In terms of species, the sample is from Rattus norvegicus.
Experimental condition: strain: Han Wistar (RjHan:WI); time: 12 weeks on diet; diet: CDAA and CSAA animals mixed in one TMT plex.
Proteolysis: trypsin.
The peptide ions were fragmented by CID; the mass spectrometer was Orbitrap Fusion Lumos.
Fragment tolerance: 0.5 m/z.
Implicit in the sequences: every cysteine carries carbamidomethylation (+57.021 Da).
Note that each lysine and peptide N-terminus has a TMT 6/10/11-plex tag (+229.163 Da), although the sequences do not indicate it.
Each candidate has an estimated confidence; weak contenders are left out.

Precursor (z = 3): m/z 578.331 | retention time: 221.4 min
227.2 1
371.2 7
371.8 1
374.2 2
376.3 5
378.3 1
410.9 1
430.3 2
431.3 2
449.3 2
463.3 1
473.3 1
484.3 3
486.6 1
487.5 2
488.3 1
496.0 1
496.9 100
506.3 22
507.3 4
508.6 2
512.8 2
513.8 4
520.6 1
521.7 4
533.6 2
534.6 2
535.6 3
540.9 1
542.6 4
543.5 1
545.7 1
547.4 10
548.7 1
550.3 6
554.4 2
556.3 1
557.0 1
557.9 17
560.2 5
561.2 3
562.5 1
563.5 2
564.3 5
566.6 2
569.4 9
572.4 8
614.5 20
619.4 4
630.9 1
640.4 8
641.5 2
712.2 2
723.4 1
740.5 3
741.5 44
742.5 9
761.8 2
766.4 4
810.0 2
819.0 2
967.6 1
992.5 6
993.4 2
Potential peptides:
1. SLPITPEFIPSFR: 0.99
Modified residues: only the fixed ones; Calculated monoisotopic mass: 1731.9762 Da; Bond coverage: 5 of 12; Source protein: Complement C3 (C3, P01026); Location: 517-529; Protein's organism: Rattus norvegicus; Precursor neutral mass: 1731.971 Da; Residues the ladder does not order: S1-I4, P6-E7, P10-R13
Fragment assignments:
227.2 1 ?
371.2 7 ?
371.8 1 ?
374.2 2 ?
376.3 5 ?
378.3 1 ?
410.9 1 ?
430.3 2 ?
431.3 2 ?
449.3 2 ?
463.3 1 ?
473.3 1 ?
484.3 3 b7(2+)
486.6 1 ?
487.5 2 ?
488.3 1 ?
496.0 1 ?
496.9 100 y8(2+)
506.3 22 y4
507.3 4 y4 isotope
508.6 2 ?
512.8 2 ?
513.8 4 ?
520.6 1 ?
521.7 4 ?
533.6 2 ?
534.6 2 ?
535.6 3 ?
540.9 1 ?
542.6 4 ?
543.5 1 ?
545.7 1 ?
547.4 10 y9(2+)
548.7 1 ?
550.3 6 ?
554.4 2 ?
556.3 1 ?
557.0 1 ?
557.9 17 b8(2+)
560.2 5 ?
561.2 3 ?
562.5 1 ?
563.5 2 ?
564.3 5 ?
566.6 2 ?
569.4 9 ?
572.4 8 prec-18(3+)
614.5 20 b9(2+)
619.4 4 y5
630.9 1 ?
640.4 8 b4
641.5 2 b4 isotope
712.2 2 ?
723.4 1 ?
740.5 3 ?
741.5 44 b5
742.5 9 b5 isotope
761.8 2 ?
766.4 4 y6
810.0 2 ?
819.0 2 ?
967.6 1 ?
992.5 6 y8
993.4 2 y8 isotope